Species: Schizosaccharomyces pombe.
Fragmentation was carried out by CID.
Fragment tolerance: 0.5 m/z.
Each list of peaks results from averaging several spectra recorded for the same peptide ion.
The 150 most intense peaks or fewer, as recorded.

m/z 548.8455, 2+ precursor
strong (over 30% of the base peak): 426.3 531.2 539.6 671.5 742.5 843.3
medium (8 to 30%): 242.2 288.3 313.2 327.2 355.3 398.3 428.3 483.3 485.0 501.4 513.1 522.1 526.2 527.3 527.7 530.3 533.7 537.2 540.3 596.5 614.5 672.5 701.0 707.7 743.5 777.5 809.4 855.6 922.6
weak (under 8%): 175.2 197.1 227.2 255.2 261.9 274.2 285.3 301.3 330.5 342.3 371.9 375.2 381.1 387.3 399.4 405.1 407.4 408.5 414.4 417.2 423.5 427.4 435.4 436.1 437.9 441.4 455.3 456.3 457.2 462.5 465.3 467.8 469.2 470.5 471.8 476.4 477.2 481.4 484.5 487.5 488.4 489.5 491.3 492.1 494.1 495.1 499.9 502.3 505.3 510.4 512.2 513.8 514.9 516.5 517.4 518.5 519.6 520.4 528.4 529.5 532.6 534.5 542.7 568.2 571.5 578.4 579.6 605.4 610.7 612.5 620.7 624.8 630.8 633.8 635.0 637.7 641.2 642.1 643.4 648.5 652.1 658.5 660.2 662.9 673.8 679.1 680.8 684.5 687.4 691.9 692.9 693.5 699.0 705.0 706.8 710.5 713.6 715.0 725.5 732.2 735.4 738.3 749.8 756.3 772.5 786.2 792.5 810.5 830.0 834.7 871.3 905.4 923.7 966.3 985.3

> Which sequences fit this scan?
AGLIAGLNVLR
ID confidence: 99%

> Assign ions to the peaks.
y1: 175.2
y2: 288.3
y3: 387.3
y4: 501.4
y5: 614.5
y6: 671.5
y7: 742.5
y8: 855.6
y8(2+): 428.3
y9(2+): 485.0
b3: 242.2
b4: 355.3
b5: 426.3
b7: 596.5
b8: 710.5
b10: 922.6
y7-17: 725.5
b6-18: 465.3
b7-18: 578.4
b8-17: 693.5
b9-17: 792.5
a5: 398.3
b6 or y4-18: 483.3
prec-18(2+): 539.6
b5 M+1: 427.4
y4 M+1: 502.3
y6 M+1: 672.5
y7 M+1: 743.5
b10 M+1: 923.7

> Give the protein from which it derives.
Probable heat shock protein ssa1 (ssa1, Q10265), residues 159 to 169; the same sequence is also encoded elsewhere (other genes: 1).